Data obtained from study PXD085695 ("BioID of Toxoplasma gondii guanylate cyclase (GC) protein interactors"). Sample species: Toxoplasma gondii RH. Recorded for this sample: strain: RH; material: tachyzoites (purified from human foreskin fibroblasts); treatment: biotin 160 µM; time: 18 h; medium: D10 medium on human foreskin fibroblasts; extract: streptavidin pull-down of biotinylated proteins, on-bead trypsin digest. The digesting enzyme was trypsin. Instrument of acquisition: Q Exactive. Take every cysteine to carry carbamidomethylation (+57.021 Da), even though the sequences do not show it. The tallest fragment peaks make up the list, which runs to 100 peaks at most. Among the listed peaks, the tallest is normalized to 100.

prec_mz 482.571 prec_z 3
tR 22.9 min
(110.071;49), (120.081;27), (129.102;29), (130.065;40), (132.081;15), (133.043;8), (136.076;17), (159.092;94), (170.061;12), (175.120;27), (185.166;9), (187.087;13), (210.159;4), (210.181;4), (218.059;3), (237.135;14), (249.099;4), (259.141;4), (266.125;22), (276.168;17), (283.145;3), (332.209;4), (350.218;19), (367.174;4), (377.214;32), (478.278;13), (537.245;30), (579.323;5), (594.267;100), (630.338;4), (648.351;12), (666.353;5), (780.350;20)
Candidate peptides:
1) LVHQTSWGCTTR [0.99]
Modifications: only the fixed ones; Formula: C61H96N20O19S; Intensity explained: 74%; Backbone bonds with an ion: 9 of 11; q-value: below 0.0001
Peak identities:
imm(H)	110.071
imm(C(cam))	133.043
imm(W)	159.092
y1	175.120
a2	185.166
int GC	218.059
int VH	237.135
y2-17	259.141
int HQ	266.125
y2	276.168
b3-18	332.209
b3	350.218
int HQT	367.174
y3	377.214
b4	478.278
y4	537.245
b5	579.323
y5	594.267
b6-18	648.351
b6	666.353
y6	780.350